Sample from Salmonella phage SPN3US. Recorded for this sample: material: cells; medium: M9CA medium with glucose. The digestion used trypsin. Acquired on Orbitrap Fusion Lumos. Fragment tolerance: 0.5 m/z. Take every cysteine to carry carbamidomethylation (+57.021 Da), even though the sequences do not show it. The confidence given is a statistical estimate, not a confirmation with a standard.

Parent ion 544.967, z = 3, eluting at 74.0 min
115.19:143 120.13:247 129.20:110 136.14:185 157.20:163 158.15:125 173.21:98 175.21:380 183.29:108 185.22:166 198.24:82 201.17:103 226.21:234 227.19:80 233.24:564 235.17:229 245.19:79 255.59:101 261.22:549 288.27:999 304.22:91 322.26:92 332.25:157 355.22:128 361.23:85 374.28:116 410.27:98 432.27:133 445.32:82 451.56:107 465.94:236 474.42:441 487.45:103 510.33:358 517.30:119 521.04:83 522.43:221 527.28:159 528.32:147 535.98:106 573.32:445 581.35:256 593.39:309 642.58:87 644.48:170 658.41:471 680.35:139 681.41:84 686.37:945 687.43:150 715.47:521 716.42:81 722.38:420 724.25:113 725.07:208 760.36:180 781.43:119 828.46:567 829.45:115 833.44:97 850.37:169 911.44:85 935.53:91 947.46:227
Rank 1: [+26.0157]-RGIGYLPQEASIFR (more likely than not)
Observed mass: 1631.879 Da
Peak annotations: 175.21 y1 +R | 322.26 y2 +F | 593.39 y5 +ASI | 722.38 y6 +E | 850.37 y7 +Q | 947.46 y8 +P | 474.42 y8(2+) | 410.27 b4 | 573.32 b5 +Y | 686.37 b6 +L | 911.44 b8 +PQ | 521.04 b9(2+) +E | 304.22 y2-H2O | 833.44 y7-NH3 | 658.41 a6 | 120.13 imm. F | 136.14 imm. Y | 687.43 b6 iso1